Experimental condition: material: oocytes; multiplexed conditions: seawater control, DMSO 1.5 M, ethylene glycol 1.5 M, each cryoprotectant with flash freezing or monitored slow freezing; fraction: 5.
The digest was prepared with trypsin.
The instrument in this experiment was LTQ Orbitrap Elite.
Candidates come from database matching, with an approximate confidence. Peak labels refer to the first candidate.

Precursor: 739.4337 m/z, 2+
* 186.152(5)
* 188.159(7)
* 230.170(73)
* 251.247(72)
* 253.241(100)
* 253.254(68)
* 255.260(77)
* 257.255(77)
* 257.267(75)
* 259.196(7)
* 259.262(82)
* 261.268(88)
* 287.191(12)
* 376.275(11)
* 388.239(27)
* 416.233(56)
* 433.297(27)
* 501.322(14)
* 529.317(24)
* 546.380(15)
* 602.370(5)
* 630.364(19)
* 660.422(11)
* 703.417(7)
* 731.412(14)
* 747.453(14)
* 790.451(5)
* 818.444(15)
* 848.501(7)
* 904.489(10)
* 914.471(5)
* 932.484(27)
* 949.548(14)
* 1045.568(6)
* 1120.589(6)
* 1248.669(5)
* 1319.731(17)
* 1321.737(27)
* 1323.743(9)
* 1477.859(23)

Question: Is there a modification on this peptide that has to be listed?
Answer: Yes, it carries a TMT 6/10/11-plex tag on the N-terminus and a TMT 6/10/11-plex tag on K10.

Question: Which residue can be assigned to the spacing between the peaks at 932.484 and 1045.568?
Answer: The distance between the peaks is 113.084, which fits the residue mass of leucine or isoleucine (L/I), 113.084.

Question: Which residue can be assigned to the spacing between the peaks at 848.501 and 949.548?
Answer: Observed 101.047, residue mass 101.048, matched to threonine (T).

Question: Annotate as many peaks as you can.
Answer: 376.275 y1 +K[TMT6plex], 433.297 y2 +G, 546.380 y3 +L, 660.422 y4 +N, 747.453 y5 +S, 848.501 y6 +T, 949.548 y7 +T, 287.191 b1 +[TMT6plex]-G, 416.233 b2 +E, 529.317 b3 +I, 630.364 b4 +T, 731.412 b5 +T, 818.444 b6 +S, 932.484 b7 +N, 1045.568 b8 +L, 914.471 b7-18, 259.196 a1, 388.239 a2, 501.322 a3, 602.370 a4, 703.417 a5, 790.451 a6, 904.489 a7, 1477.859 p, 230.170 whole tag

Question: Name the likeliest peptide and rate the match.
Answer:
1) [TMT6plex]-GEITTSNLGK[TMT6plex] (99%)

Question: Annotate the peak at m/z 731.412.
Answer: m/z 731.412 is labelled b5, which refers to the first 5 residues (GEITT), charge 1+.

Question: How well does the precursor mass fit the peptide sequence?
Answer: That is an error of -1.7 ppm, since the calculated m/z is 739.4350.